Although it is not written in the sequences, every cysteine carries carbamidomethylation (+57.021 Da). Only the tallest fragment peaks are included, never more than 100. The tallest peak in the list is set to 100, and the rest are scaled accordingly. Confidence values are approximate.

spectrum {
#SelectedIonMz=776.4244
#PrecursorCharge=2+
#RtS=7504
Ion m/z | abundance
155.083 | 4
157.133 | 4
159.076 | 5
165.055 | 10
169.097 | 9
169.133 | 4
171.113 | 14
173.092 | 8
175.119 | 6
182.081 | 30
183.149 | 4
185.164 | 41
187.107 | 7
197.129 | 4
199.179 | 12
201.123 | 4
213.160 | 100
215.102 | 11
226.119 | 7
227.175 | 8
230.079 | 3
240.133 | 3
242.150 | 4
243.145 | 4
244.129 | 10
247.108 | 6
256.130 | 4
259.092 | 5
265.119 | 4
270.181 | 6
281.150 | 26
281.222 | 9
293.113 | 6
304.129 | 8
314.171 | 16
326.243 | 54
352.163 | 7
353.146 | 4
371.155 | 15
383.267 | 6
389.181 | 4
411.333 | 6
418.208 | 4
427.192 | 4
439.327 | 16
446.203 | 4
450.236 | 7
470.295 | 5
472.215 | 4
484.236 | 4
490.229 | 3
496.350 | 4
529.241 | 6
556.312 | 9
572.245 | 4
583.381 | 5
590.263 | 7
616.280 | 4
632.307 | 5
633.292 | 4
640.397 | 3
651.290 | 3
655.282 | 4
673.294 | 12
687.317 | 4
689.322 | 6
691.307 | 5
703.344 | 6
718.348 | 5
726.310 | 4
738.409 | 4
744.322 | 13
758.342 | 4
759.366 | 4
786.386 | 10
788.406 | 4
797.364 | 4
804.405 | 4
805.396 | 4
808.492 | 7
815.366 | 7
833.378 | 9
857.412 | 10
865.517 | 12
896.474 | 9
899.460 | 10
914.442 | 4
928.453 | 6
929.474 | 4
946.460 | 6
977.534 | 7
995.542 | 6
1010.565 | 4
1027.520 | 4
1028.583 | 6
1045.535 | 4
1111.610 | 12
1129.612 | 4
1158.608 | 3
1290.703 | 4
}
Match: VLILGSGPAGYTAAVY, almost certain
Modifications: none
Molecular formula: C73H114N16O21
Precursor mass error: -0.1 ppm
Explained intensity: 42%
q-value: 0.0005
From protein: Thioredoxin reductase (trxB, Q1LQK6)
Species: Cupriavidus metallidurans
Precursor neutral mass: 1550.834 Da
Termini: one end was not made by the enzyme
Peak identities:
b(2)	213.160
b(3)	326.243
a(2)	185.164
y(1)	182.081
y(2)	281.150
b(4)	439.327
b(10)	865.517
b(12)-H2O	1111.610
internal-TAA	244.129
internal-GPA	226.119
b(9)	808.492
a(4)	411.333
b(11)	1028.583
b(6)	583.381
b(11)-H2O	1010.565
b(5)	496.350
internal-AAV	242.150
internal-PAGY	389.181
b(7)	640.397
internal-PAGYT	490.229

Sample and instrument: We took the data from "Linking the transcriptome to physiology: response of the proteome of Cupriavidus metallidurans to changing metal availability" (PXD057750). The sample comes from Cupriavidus metallidurans CH34. Recorded for this sample: medium: Tris-buffered mineral salt medium with sodium gluconate. The sample was digested using trypsin. Which instrument and fragmentation? Orbitrap Exploris 480 and HCD.